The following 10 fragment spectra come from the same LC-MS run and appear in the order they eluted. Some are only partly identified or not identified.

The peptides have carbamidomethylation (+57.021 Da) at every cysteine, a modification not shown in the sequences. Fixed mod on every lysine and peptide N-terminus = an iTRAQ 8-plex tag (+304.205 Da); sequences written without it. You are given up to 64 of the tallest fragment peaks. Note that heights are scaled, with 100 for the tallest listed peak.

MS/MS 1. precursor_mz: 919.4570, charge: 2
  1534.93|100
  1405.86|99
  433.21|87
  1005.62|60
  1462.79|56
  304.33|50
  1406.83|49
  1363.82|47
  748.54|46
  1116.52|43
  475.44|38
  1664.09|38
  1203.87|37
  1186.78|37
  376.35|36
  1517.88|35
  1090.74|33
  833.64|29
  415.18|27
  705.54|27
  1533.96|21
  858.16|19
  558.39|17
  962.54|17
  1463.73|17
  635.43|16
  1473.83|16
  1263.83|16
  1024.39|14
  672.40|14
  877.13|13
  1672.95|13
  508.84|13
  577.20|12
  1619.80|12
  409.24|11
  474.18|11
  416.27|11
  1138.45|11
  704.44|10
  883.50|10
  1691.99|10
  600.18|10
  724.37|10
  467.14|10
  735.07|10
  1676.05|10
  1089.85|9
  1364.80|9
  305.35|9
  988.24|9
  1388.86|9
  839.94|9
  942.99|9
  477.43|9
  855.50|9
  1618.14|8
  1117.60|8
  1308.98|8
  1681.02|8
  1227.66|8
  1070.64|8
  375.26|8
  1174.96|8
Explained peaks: {"304.33": "y2", "433.21": "y3", "635.43": "y5", "748.54": "y6", "1005.62": "y9", "1363.82": "y12", "1462.79": "y13", "376.35": "b1", "475.44": "b2", "705.54": "b4", "833.64": "b5", "1090.74": "b8", "1203.87": "b9", "1405.86": "b11", "1534.93": "b12", "1664.09": "b13", "1186.78": "b9-NH3", "1388.86": "b11-NH3", "1517.88": "b12-NH3", "558.39": "y10-H2O 2+ or b3-H2O", "1364.80": "y12 13C", "1406.83": "b11 13C", "1463.73": "y13 13C"}
ID: AVTEQGAELSN(deam)EER [99%]
Explained intensity: 66%
Cleavages seen: 9 of 13
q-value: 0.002
Residues whose order the peaks leave open: T3-E4, G6-E8, S10-N11

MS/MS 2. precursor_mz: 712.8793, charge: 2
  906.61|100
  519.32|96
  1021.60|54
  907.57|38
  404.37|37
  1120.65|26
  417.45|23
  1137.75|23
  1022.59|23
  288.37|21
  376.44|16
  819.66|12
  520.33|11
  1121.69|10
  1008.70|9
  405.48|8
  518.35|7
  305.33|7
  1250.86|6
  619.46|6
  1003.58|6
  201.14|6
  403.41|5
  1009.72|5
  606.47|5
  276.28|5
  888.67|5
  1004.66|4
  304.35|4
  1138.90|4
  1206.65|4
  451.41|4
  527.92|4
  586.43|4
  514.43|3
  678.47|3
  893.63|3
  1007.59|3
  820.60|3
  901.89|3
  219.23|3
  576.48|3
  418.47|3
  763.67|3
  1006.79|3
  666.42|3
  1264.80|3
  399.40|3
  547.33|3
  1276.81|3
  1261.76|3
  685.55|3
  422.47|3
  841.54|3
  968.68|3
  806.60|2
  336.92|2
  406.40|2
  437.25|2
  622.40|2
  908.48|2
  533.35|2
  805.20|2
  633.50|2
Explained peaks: {"288.37": "y2", "417.45": "y3", "619.46": "y5", "819.66": "y7", "906.61": "y8", "1021.60": "y9", "404.37": "b1", "519.32": "b2", "606.47": "b3", "806.60": "b5", "893.63": "b6", "1008.70": "b7", "1137.75": "b8", "1250.86": "b9", "399.40": "y3-H2O", "514.43": "y4-H2O", "888.67": "y8-H2O", "1003.58": "y9-H2O", "1120.65": "b8-NH3", "376.44": "a1", "405.48": "b1 13C", "418.47": "y3 13C", "520.33": "b2 13C", "820.60": "y7 13C", "907.57": "y8 13C", "1009.72": "b7 13C", "1022.59": "y9 13C", "1121.69": "b8-NH3 13C", "1138.90": "b8 13C"}
ID: VN(deam)SSLSDELR [99%]
Explained intensity: 83%
Cleavages seen: 8 of 9
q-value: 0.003
Residues whose order the peaks leave open: S4-L5

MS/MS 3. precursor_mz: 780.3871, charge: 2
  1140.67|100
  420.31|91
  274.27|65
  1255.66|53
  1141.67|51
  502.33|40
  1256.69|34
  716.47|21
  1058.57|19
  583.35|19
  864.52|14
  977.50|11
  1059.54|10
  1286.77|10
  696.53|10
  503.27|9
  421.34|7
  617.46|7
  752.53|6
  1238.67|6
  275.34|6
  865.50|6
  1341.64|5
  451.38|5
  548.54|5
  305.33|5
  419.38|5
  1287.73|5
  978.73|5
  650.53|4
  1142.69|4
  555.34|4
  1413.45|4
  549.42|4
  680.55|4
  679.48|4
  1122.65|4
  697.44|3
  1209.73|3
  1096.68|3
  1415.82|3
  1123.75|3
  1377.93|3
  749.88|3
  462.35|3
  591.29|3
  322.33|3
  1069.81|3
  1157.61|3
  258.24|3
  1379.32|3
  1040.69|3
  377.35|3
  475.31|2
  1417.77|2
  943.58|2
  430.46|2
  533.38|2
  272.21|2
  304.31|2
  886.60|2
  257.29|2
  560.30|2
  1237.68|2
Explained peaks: {"274.27": "y2", "502.33": "y4", "617.46": "y5", "864.52": "y7", "977.50": "y8", "1140.67": "y9", "420.31": "b1", "583.35": "b2", "696.53": "b3", "943.58": "b5", "1058.57": "b6", "1157.61": "b7", "1286.77": "b8", "257.29": "y2-NH3", "1122.65": "y9-H2O", "679.48": "b3-NH3", "1040.69": "b6-H2O", "555.34": "a2", "421.34": "b1 13C", "503.27": "y4 13C", "697.44": "b3 13C", "865.50": "y7 13C", "1059.54": "b6 13C", "1123.75": "y9-H2O 13C", "1141.67": "y9 13C", "1287.73": "b8 13C"}
ID: N(deam)YLSCDVEVR [99%]
Explained intensity: 68%
Cleavages seen: 7 of 9
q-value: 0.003
Residues whose order the peaks leave open: S4-C5, V9-R10

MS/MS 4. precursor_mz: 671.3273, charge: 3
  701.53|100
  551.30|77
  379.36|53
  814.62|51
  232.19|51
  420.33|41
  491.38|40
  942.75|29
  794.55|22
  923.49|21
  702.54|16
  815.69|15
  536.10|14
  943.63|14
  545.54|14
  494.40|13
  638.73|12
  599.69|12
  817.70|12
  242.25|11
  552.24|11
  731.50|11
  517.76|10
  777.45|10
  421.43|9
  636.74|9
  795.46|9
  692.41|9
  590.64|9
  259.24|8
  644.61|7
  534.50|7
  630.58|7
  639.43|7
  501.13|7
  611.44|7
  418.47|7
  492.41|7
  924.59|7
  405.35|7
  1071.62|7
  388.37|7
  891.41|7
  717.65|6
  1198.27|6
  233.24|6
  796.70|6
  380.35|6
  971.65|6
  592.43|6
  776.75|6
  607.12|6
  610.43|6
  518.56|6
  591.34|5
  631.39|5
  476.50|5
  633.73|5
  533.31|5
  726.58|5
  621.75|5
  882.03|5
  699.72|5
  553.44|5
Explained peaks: {"232.19": "y2", "379.36": "y3", "494.40": "y4", "551.30": "y5", "794.55": "y7", "923.49": "y8", "536.10": "y9 2+", "599.69": "y10 2+", "420.33": "b1", "491.38": "b2", "701.53": "b4", "814.62": "b5", "942.75": "b6", "545.54": "b7 2+", "731.50": "b10 2+", "817.70": "b12 2+", "533.31": "y5-H2O", "777.45": "y7-NH3", "882.03": "b13-H2O 2+", "380.35": "y3 13C", "421.43": "b1 13C", "492.41": "b2 13C", "552.24": "y5 13C", "702.54": "b4 13C", "795.46": "y7 13C", "815.69": "b5 13C", "943.63": "b6 13C"}
ID: DAPILQM(ox)EQN(deam)GDFGR [98%]
Explained intensity: 73%
Cleavages seen: 11 of 14
Residues whose order the peaks leave open: P3-I4, Q9-N10, G14-R15

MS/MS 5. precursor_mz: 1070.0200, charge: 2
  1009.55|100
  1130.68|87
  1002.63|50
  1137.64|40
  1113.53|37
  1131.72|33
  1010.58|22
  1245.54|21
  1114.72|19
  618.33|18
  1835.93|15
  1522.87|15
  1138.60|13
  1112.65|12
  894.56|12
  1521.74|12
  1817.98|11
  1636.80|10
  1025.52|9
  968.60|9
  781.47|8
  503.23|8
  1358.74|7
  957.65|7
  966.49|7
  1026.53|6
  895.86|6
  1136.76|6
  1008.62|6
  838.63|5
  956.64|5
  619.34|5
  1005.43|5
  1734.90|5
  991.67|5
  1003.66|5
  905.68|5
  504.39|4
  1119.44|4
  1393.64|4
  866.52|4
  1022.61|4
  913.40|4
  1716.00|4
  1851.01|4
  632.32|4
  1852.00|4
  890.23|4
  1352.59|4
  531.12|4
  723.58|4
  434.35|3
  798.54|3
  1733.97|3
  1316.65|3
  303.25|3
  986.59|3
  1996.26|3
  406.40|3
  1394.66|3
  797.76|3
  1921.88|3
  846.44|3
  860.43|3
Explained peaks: {"632.32": "y5", "1002.63": "y8", "1130.68": "y9", "1245.54": "y10", "1358.74": "y11", "1521.74": "y12", "1733.97": "y14", "406.40": "b1", "618.33": "b3", "781.47": "b4", "894.56": "b5", "1009.55": "b6", "1137.64": "b7", "1394.66": "b9", "1636.80": "b11", "1851.01": "b13", "1112.65": "y9-H2O", "1113.53": "y9-NH3", "991.67": "b6-H2O", "866.52": "a5", "619.34": "b3 13C", "1003.66": "y8 13C", "1010.58": "b6 13C", "1114.72": "y9-NH3 13C", "1131.72": "y9 13C", "1138.60": "b7 13C", "1852.00": "b13 13C"}
ID: TDD(-h2o)YLDQPCLETINR [65%]; else TD(-h2o)DYLDQPCLETINR [25%]

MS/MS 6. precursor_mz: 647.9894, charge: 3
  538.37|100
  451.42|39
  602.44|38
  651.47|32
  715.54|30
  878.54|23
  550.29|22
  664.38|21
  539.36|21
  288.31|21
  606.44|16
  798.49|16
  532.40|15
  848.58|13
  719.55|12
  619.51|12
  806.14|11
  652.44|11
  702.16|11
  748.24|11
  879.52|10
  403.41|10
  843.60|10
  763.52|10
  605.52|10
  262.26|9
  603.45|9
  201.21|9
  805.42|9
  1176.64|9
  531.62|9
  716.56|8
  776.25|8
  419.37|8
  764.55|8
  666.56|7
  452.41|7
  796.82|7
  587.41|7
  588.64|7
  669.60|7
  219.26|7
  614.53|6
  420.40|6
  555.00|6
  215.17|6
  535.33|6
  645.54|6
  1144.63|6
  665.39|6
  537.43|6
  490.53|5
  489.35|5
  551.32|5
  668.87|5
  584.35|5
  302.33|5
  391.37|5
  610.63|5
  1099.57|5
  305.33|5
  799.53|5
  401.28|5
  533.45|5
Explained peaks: {"288.31": "y2", "403.41": "y3", "651.47": "y5", "798.49": "y6", "1099.57": "y9", "614.53": "y10 2+", "489.35": "b2", "602.44": "b3", "715.54": "b4", "843.60": "b5", "1144.63": "b8", "532.40": "y4-H2O", "605.52": "y10-H2O 2+", "584.35": "b3-H2O", "550.29": "y4 or y9 2+", "533.45": "y4-H2O 13C", "603.45": "b3 13C", "652.44": "y5 13C", "716.56": "b4 13C", "799.53": "y6 13C"}
ID: DS(-h2o)LLQDGEFTM(ox)DLR [60%]; else D(-h2o)SLLQDGEFTM(ox)DLR [30%]

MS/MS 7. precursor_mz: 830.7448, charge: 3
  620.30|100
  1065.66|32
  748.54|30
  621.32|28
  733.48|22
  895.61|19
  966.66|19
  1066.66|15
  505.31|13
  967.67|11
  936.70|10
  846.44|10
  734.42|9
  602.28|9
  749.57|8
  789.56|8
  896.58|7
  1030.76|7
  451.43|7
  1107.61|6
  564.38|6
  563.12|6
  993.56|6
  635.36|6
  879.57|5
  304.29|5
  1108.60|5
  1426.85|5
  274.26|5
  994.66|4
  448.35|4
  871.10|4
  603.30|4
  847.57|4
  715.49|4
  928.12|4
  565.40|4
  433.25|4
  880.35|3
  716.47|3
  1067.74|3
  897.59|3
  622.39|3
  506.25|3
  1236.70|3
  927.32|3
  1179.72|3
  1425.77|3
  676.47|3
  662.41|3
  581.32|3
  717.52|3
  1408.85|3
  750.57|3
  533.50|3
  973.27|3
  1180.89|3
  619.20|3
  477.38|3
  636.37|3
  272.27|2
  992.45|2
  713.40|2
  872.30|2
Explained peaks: {"304.29": "y2", "448.35": "y4", "505.31": "y5", "620.30": "y6", "733.48": "y7", "846.44": "y8", "993.56": "y9", "1107.61": "y10", "1425.77": "y13", "713.40": "y13 2+", "477.38": "b2", "564.38": "b3", "635.36": "b4", "748.54": "b5", "895.61": "b6", "966.66": "b7", "1065.66": "b8", "1179.72": "b9", "1236.70": "b10", "879.57": "b14 2+", "602.28": "y6-H2O", "715.49": "y7-H2O", "506.25": "y5 13C", "621.32": "y6 13C", "636.37": "b4 13C", "734.42": "y7 13C", "847.57": "y8 13C", "896.58": "b6 13C", "967.67": "b7 13C", "994.66": "y9 13C", "1066.66": "b8 13C", "1108.60": "y10 13C", "1180.89": "b9 13C"}
ID: GDSALFAVNGFNM(ox)LIN(deam)GGSER [85%]
Explained intensity: 76%
Cleavages seen: 17 of 20
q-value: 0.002
Residues whose order the peaks leave open: G1-D2, G18-S19, E20-R21

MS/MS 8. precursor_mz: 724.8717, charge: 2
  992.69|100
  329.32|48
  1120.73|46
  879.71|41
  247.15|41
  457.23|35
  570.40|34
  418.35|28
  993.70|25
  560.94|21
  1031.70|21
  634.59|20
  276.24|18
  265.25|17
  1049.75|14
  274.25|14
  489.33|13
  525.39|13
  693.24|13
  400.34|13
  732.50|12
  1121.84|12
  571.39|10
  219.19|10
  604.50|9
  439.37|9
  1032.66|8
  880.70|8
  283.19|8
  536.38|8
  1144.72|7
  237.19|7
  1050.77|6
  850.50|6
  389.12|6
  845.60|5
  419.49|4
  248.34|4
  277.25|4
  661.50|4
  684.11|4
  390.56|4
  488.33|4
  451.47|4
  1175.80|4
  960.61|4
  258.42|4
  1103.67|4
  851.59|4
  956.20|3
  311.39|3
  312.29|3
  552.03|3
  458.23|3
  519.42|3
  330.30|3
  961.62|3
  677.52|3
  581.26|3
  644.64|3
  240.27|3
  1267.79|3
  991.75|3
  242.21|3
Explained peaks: {"329.32": "y2", "400.34": "y3", "457.23": "y4", "570.40": "y5", "845.60": "y7", "960.61": "y8", "418.35": "b1", "489.33": "b2", "604.50": "b3", "732.50": "b4", "879.71": "b5", "992.69": "b6", "1049.75": "b7", "1120.73": "b8", "1267.79": "b9", "439.37": "y4-H2O", "1103.67": "b8-NH3", "390.56": "a1", "1031.70": "y9 or b7-H2O", "419.49": "b1 13C", "458.23": "y4 13C", "571.39": "y5 13C", "880.70": "b5 13C", "993.70": "b6 13C", "1050.77": "b7 13C", "1121.84": "b8 13C"}
ID: IADQFLGAM(ox)Y [99%]
Explained intensity: 64%
Cleavages seen: 9 of 9
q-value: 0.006
Residues whose order the peaks leave open: none

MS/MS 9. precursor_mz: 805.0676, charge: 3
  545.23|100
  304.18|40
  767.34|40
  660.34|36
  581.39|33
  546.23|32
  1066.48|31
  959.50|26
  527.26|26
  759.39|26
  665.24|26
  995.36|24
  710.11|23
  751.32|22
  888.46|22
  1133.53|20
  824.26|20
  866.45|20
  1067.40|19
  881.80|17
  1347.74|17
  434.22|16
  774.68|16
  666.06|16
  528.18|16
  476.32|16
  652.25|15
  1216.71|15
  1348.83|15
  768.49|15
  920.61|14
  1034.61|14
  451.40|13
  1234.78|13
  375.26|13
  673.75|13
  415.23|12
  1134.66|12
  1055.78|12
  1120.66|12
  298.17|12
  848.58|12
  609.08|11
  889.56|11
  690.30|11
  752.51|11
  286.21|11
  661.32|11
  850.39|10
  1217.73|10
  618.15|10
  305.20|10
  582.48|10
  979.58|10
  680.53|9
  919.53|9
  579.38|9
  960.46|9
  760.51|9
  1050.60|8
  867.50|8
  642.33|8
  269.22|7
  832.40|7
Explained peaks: nothing assigned
ID: no confident match

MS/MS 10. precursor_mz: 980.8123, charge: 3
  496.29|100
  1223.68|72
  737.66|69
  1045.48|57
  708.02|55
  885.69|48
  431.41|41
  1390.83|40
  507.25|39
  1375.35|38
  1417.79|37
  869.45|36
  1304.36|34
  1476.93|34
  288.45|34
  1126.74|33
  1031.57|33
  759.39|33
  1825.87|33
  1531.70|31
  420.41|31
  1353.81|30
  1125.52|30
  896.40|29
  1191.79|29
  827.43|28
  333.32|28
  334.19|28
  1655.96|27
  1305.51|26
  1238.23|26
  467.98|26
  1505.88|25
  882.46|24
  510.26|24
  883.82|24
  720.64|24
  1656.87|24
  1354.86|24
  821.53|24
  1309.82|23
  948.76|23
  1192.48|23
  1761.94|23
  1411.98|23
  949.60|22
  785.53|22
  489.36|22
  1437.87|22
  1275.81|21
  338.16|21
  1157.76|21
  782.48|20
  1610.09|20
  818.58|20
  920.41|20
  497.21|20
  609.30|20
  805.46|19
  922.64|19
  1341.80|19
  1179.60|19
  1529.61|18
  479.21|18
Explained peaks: nothing assigned
ID: not identified

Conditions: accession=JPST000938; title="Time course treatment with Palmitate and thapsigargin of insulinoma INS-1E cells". The biological material was derived from Rattus rattus. Sample conditions: material: INS-1E insulinoma cells; strain: INS-1E. Proteolysis: trypsin. Peptides were fragmented with CID and the spectra were recorded on LTQ Orbitrap Velos. Fragments were measured at unit resolution, so match them within 0.5 m/z.